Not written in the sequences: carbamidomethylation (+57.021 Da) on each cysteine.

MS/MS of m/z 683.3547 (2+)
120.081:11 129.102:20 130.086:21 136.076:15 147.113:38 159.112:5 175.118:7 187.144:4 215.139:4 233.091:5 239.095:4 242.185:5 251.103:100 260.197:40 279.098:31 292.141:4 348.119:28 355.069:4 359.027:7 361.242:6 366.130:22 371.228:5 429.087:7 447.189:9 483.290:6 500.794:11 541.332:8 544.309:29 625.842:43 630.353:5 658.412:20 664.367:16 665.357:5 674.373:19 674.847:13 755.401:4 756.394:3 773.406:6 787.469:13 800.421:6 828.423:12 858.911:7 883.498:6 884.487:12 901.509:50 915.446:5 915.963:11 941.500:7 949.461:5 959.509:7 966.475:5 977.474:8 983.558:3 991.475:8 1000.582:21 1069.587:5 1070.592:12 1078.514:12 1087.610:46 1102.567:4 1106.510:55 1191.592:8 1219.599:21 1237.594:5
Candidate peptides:
- N(deam)YSVNIREELK	0.99
Mods: deamidation on N1
Elemental formula: C59H96N16O21
Error: +0.9 ppm
Share of listed intensity explained: 73%
Bonds covered: 8 of 10
Taxon: Homo sapiens
Precursor neutral mass: 1364.695 Da
Order taken from the database: I6-E8
Fragment assignments: 129.102 [y1-H2O] | 130.086 [y1-NH3] | 136.076 [Y immonium] | 147.113 [y1] | 242.185 [y2-H2O] | 251.103 [a2] | 260.197 [y2] | 279.098 [b2] | 348.119 [b3-H2O] | 366.130 [b3] | 371.228 [y3-H2O] | 447.189 [b4-H2O] | 500.794 [y8²⁺] | 544.309 [y9²⁺] | 625.842 [y10²⁺] | 674.847 [p-NH3²⁺] | 787.469 [y6] | 883.498 [y7-H2O] | 884.487 [y7-NH3] | 901.509 [y7] | 977.474 [b8] | 983.558 [y8-NH3] | 1000.582 [y8] | 1070.592 [y9-NH3] | 1078.514 [a9] | 1087.610 [y9] | 1106.510 [b9] | 1219.599 [b10]

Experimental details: Species of origin: Homo sapiens. Proteolytic enzyme: trypsin. Fragmented by HCD.